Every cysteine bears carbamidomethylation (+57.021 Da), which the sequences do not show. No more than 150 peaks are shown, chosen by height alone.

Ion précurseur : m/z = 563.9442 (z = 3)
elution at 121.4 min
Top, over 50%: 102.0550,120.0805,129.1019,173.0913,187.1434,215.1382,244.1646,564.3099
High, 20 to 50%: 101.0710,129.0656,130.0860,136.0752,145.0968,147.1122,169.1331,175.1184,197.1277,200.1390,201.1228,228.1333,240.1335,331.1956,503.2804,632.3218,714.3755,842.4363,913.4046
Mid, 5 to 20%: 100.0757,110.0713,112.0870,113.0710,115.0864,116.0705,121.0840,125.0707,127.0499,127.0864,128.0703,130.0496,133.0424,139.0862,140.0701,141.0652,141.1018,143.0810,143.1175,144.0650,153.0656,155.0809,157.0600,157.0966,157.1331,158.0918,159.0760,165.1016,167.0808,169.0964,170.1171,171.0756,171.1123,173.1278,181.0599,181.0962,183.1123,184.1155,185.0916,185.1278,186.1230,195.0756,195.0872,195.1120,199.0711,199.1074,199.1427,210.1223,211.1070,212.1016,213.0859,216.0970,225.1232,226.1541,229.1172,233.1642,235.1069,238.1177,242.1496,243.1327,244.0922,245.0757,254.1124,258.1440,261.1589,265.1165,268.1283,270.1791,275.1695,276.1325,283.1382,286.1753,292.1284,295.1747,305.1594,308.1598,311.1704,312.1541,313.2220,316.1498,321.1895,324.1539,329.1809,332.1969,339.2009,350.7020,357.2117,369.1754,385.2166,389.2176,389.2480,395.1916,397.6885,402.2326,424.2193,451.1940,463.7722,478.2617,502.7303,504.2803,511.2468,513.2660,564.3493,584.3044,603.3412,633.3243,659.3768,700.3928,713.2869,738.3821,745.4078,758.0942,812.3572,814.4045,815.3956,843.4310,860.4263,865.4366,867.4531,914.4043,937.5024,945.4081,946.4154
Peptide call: EKVETNEDLETASPK - almost certain, 99%
Modifications: none
Calculated monoisotopic mass: 1688.8105 Da
Matched intensity: 23%
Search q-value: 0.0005
Residues the ladder does not order: E1-K2, E4-E7
Interpreted peaks:
129.1019 y1-H2O
102.0550 a1
244.1646 y2
147.1122 y1
632.3218 y6
503.2804 y5
130.0860 y1-NH3
240.1335 b2-H2O
331.1956 y3
157.0966 y3-H2O²⁺
860.4263 y8
339.2009 b3-H2O
226.1541 y2-H2O
745.4078 y7
504.2803 y5 M+1
402.2326 y4
633.3243 y6 M+1
258.1440 b2
357.2117 b3
945.4081 b8
332.1969 y3 M+1
946.4154 b8 M+1

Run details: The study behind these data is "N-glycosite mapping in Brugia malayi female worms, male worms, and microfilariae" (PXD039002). The sample under study is from Brugia malayi. Sample details: material: whole worms; time: adult male; treatment: PNGase F deglycosylation in 18O water; extract: total tryptic peptides (no enrichment). Proteins were subjected to digestion with trypsin. Acquisition instrument: Q Exactive.